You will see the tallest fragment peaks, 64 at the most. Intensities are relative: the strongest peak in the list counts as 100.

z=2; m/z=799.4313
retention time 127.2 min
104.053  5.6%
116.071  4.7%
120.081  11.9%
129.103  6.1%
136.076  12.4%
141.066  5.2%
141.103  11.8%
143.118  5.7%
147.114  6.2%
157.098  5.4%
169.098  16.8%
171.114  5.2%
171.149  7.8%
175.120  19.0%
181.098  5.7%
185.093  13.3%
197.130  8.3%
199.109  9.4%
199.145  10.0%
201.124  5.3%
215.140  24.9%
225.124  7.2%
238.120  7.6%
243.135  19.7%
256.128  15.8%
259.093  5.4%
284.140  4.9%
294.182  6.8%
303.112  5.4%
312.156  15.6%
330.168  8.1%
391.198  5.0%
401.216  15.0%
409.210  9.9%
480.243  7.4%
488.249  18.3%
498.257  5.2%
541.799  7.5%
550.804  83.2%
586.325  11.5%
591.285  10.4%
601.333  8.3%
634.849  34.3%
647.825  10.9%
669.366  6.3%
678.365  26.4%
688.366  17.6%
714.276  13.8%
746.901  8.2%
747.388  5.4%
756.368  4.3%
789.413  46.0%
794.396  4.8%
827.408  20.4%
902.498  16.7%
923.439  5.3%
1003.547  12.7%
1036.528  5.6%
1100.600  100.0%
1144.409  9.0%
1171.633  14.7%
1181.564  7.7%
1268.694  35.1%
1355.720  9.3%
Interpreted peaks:
175.12	y1
401.22	y3
488.25	y4
601.33	y5
688.37	y6
789.41	y7
902.50	y8
1003.55	y9
1100.60	y10
550.80	y10^2
1171.63	y11
586.33	y11^2
1268.69	y12
634.85	y12^2
1355.72	y13
678.37	y13^2
243.14	b2
330.17	b3
498.26	b5
541.80	y10-H2O^2
669.37	y13-H2O^2
225.12	b2-H2O
312.16	b3-H2O
409.21	b4-H2O
480.24	b5-H2O
215.14	a2
141.10	PA-CO internal
157.10	SP-CO internal
169.10	PA internal
171.11	PT-CO internal
181.10	PT-H2O internal
185.09	SP internal
199.11	PT internal
201.12	LS internal
Candidate sequences:
  ELSPAPTITSLSPER 99%
Modified residues: none | Monoisotopic mass: 1596.8359 Da | Error: +7.6 ppm | Taxon: Homo sapiens | Neutral mass: 1596.848 Da

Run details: organism=Homo sapiens. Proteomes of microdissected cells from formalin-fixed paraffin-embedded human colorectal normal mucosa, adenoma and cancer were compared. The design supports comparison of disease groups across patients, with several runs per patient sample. Conditions of this sample: material: colorectal tissue, microdissected cells (FFPE); clinical group: cancer. Dissociation method: HCD.